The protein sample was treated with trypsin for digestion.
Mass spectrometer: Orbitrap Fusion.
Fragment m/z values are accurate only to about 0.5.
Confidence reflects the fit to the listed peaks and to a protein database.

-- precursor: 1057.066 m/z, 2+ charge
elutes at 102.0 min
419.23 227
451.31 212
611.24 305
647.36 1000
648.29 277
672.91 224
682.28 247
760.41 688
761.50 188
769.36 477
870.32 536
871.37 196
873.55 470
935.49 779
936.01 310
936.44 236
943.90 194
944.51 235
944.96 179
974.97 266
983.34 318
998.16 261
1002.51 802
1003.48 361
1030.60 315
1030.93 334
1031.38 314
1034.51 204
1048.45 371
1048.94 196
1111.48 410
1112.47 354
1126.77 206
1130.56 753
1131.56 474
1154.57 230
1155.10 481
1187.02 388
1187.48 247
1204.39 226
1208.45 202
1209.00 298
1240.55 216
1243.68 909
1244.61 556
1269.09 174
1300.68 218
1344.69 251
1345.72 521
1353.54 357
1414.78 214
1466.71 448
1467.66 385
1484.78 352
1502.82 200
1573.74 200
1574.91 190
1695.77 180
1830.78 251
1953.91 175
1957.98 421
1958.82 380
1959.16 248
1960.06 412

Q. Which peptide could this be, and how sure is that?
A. (tmtpro)-NLDILEGAITSAAQQGAH
Assignment confidence: confident, 99%

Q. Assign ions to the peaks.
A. {"419.23": "b1", "611.24": "y6", "647.36": "b3", "648.29": "b3 isotope", "682.28": "y7", "760.41": "b4", "761.50": "b4 isotope", "769.36": "y8", "870.32": "y9", "871.37": "y9 isotope", "873.55": "b5", "983.34": "y10", "1002.51": "b6", "1003.48": "b6 isotope", "1111.48": "y12", "1112.47": "y12 isotope", "1130.56": "b8", "1131.56": "b8 isotope", "1240.55": "y13", "1243.68": "b9", "1244.61": "b9 isotope", "1344.69": "b10", "1353.54": "y14", "1414.78": "b11-NH3", "1466.71": "y15", "1467.66": "y15 isotope", "1484.78": "b12-H2O", "1502.82": "b12", "1573.74": "b13", "1574.91": "b13 isotope", "1957.98": "b17", "1958.82": "b17 isotope"}

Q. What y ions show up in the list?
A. y6, y7, y8, y9, y10, y12, y13, y14 and y15.

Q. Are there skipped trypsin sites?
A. No, none.